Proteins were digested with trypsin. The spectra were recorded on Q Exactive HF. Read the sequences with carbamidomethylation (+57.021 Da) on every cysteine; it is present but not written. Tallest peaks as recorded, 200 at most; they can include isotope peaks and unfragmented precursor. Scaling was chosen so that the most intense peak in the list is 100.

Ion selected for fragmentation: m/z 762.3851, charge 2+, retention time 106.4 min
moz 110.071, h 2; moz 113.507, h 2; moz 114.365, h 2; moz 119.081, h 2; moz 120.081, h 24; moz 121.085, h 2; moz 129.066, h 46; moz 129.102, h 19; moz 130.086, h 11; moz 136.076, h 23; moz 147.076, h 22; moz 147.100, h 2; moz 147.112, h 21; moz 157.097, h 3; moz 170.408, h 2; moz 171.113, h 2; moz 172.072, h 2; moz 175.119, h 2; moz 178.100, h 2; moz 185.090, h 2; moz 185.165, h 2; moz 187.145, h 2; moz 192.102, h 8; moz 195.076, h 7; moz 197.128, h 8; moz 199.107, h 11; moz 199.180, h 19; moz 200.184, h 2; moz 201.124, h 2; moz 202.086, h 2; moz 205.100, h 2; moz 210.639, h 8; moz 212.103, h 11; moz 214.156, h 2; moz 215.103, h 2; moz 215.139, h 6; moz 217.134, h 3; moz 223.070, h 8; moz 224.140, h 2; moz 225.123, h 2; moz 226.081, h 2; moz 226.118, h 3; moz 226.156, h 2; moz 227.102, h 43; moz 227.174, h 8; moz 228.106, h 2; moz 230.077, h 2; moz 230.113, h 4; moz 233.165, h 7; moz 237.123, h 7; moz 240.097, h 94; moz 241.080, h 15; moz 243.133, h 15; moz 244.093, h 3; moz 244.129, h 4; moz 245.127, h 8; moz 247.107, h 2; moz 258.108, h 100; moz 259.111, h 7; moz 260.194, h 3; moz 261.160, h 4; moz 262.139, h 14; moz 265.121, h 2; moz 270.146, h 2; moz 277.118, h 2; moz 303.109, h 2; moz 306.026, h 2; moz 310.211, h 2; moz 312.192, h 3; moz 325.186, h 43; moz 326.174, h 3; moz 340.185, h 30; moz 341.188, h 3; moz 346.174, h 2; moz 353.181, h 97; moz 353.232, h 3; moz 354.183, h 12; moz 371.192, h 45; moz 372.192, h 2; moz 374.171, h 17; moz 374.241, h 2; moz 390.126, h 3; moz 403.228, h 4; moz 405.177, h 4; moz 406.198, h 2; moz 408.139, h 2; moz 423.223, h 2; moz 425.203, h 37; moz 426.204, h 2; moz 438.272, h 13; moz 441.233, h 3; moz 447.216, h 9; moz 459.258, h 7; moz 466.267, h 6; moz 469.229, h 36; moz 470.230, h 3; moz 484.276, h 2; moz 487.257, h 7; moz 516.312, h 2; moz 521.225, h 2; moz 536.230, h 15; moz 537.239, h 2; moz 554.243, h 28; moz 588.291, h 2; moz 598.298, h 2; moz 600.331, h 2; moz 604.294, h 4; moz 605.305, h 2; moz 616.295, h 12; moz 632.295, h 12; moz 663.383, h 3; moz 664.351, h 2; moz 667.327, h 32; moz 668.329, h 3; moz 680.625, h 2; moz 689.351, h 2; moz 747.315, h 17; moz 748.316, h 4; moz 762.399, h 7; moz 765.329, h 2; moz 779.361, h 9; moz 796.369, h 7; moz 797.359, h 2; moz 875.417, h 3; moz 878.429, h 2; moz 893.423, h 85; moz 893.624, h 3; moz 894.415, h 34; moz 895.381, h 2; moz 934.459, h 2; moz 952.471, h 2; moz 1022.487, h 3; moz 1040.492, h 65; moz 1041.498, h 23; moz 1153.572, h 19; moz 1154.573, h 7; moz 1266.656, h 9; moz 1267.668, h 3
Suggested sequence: EQIIFPEIEYDK - 0.50; or EQLIFPEIEYDK - 0.50
The sequence fits with Ile and with Leu.
Neutral mass: 1522.756 Da
Peak identities for the leading candidate: imm. F at 120.08; imm. F iso1 at 121.09; y1-18 at 129.10; y1-17 at 130.09; imm. Y at 136.08; y1 at 147.11; int. PE-28 at 199.11; int. II-28 at 199.18; int. II-28 iso1 at 200.18; int. EI-28 at 215.14; int. FP-28 at 217.13; int. EI-18 at 225.12; int. PE at 227.10; int. II at 227.17; int. PE iso1 at 228.11; a2 at 230.11; int. IF-28 at 233.17; b2-18 at 240.10; b2-17 at 241.08; int. EI at 243.13; y2-18 at 244.13; int. FP at 245.13; b2 at 258.11; b2 iso1 at 259.11; int. IF at 261.16; y2 at 262.14; int. PEI at 340.19; int. PEI iso1 at 341.19; b3-18 at 353.18; b3-18 iso1 at 354.18; b3 at 371.19; b3 iso1 at 372.19; int. FPE at 374.17; int. IIF at 374.24; int. EYD-18 at 390.13; int. IEY at 406.20; int. EYD at 408.14; y3 at 425.20; y3 iso1 at 426.20; y7^2 at 447.22; b4-18 at 466.27; int. PEIE at 469.23; int. PEIE iso1 at 470.23; b4 at 484.28; int. IFPE at 487.26; int. IEYD at 521.23; y4-18 at 536.23; y4 at 554.24; int. PEIEY at 632.30; y5 at 667.33; y5 iso1 at 668.33; y11-17^2 at 689.35; int. PEIEYD at 747.32; int. PEIEYD iso1 at 748.32; y6 at 796.37; y7-18 at 875.42; y7 at 893.42; y8-18 at 1022.49; y8 at 1040.49; y8 iso1 at 1041.50; y9 at 1153.57; y9 iso1 at 1154.57; y10 at 1266.66; y10 iso1 at 1267.67